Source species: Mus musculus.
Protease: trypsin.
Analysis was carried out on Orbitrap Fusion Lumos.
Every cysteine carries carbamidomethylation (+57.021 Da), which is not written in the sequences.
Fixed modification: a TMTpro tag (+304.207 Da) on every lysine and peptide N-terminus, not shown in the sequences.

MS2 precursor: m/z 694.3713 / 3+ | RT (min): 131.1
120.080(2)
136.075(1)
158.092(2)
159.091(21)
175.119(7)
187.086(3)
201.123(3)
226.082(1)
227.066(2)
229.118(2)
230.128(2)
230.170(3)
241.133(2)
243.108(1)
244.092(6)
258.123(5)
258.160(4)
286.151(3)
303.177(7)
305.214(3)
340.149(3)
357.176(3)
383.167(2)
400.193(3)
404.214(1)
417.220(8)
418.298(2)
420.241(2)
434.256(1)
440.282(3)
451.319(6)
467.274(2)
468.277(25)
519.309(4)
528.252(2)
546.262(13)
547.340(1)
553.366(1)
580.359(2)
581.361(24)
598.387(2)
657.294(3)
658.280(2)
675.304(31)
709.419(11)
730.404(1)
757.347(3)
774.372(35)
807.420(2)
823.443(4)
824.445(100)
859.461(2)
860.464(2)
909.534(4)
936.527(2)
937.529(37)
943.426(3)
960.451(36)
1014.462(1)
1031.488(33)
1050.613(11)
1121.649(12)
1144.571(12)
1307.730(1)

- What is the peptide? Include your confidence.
  YLQDLLAWVEENQR (0.99)

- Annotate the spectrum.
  {"y1": 175.119, "y2": 303.177, "y3": 417.220, "y4": 546.262, "y5": 675.304, "y6": 774.372, "y7": 960.451, "y8": 1031.488, "y9": 1144.571, "y13^2+": 807.420, "b1": 468.277, "b2": 581.361, "b3": 709.419, "b4": 824.445, "b5": 937.529, "b6": 1050.613, "b7": 1121.649, "b8": 1307.730, "y1-17": 158.092, "y2-17": 286.151, "y3-17": 400.193, "y4-18": 528.252, "y5-18": 657.294, "y5-17": 658.280, "y6-17": 757.347, "y7-17": 943.426, "y8-17": 1014.462, "a1": 440.282, "a2": 553.366, "a5": 909.534, "int(DL-28)": 201.123, "int(DL)": 229.118, "int(AW-28)": 230.128, "int(NQ)": 243.108, "int(QD)": 244.092, "int(AW)": 258.123, "int(LQD)": 357.176, "immonium Y": 136.075, "immonium W": 159.091, "intact tag": 305.214}

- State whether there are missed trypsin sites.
  There are none.